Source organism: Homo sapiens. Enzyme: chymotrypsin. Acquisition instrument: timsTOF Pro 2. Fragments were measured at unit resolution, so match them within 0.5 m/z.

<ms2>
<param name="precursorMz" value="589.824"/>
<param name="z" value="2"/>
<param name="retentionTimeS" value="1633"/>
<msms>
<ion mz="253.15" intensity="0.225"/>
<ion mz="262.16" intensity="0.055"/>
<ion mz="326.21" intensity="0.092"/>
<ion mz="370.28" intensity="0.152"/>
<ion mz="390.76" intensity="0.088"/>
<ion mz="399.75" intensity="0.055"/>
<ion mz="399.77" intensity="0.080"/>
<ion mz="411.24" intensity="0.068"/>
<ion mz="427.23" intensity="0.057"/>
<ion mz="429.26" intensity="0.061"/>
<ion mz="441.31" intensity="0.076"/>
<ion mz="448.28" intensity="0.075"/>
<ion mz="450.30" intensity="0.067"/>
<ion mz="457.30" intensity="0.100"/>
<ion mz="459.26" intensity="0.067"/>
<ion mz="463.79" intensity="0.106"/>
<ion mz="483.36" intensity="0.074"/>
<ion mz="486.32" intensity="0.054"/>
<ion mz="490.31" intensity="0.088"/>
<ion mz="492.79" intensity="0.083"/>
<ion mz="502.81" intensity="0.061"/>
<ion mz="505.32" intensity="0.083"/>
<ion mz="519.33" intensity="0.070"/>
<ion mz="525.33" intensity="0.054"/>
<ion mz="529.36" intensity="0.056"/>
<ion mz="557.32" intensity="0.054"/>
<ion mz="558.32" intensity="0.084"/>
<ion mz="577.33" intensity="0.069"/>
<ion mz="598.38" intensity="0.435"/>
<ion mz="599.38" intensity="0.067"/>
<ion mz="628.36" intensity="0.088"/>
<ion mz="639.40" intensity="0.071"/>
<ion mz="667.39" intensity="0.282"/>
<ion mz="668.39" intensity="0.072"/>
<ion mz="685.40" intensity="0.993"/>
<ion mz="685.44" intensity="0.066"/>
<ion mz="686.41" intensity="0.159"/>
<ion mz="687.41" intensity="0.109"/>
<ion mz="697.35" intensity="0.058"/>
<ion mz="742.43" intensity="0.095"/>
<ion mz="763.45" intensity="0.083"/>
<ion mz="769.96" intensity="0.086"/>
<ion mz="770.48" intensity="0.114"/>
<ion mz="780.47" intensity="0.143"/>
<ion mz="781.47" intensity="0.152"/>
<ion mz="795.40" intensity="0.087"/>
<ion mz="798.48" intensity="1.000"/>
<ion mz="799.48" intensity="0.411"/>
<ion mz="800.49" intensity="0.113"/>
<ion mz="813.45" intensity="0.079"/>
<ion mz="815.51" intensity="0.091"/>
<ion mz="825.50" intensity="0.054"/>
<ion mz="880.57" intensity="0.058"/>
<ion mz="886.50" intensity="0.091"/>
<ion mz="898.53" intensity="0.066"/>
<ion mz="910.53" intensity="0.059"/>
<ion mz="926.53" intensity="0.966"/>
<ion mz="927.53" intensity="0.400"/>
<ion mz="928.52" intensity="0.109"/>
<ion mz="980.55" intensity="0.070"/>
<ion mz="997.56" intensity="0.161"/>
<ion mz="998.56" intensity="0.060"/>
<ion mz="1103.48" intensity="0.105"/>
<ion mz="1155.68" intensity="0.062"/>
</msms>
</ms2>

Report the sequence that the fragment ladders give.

Given a precursor m/z of 589.824 and a charge of 2+, the neutral mass equals 1177.633 Da.

b fragments, read from the N-terminus, starting with one proton (1.007):
b ion 370.28: +369.27 = unidentified residues
b ion 483.36: +113.08 = L/I
b ion 598.38: +115.02 = D
b ion 685.40: +87.02 = S
b ion 798.48: +113.08 = L/I
b ion 926.53: +128.05 = K/Q
b ion 997.56: +71.03 = A
How far from the last b ion to MH+ minus water? 163.07 = Y

So far the sequence reads [369.27]LDSL(K/Q)AY, with masses in place of the unread parts. L is written for L/I.

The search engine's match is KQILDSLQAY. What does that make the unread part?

- KQI: calculated 369.238, observed 369.27
Whole peptide: calculated 1177.634 Da, measured 1177.633.

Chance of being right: 0.99
Peaks accounted for:
- y2+, 253.15
- b3+, 370.28
- b4+, 483.36
- b5+, 598.38
- b6+, 685.40
- b7+, 798.48
- b7++, 399.77
- b8+, 926.53
- b8++, 463.79
- b9+, 997.56
- b6-H2O+, 667.39
- b7-H2O+, 780.47
- b7-NH3+, 781.47
- b9-NH3+, 980.55
- a7+, 770.48
- a8+, 898.53
- b5+ M+1, 599.38
- b7+ M+1, 799.48
- b8+ M+1, 927.53
- b9+ M+1, 998.56